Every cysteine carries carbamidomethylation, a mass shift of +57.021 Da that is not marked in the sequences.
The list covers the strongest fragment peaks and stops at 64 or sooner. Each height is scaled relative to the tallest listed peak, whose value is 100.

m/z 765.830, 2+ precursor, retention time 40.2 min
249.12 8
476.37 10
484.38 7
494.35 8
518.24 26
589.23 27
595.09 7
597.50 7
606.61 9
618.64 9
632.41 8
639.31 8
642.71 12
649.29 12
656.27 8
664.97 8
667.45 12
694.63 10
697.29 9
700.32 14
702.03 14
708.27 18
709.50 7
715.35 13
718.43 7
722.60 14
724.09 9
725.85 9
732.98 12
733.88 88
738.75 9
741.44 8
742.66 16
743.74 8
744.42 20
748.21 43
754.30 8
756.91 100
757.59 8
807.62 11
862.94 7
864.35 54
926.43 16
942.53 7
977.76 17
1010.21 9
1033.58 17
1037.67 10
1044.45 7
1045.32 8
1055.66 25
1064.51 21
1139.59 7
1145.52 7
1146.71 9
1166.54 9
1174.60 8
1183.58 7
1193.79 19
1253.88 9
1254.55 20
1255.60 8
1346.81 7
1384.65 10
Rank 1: GFDM[+15.9949]SLGW[+31.9898]AGNAEK (confidence 90%)
Mods: oxidation on M4 and dioxidation on W8; Elemental formula: C65H95N17O24S; Calculated mass: 1529.6457 Da; Backbone bonds with an ion: 6 of 13; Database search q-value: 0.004; Measured neutral mass: 1529.645 Da
Peaks accounted for: y(5) at 518.24, y(6) at 589.23, y(11)-H2O 2+ at 597.50, y(11) 2+ at 606.61, a(6) at 639.31, b(6)-H2O at 649.29, b(6) at 667.45, prec-H2O 2+ at 756.91, y(8) at 864.35, b(8) at 942.53, y(10) at 1064.51, b(11)-H2O at 1166.54, b(13) at 1384.65

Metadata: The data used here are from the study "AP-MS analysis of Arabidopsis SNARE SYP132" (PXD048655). The sample is from Arabidopsis thaliana. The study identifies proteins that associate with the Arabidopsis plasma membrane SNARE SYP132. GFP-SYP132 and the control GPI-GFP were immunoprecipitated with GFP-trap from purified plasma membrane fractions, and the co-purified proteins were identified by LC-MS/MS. Conditions of this sample: material: plasma membrane fraction, GFP-trap co-immunoprecipitate. Digest: trypsin. Instrument = LTQ Orbitrap Elite; fragmentation = CID. MS2 resolution: low (0.5 m/z tolerance).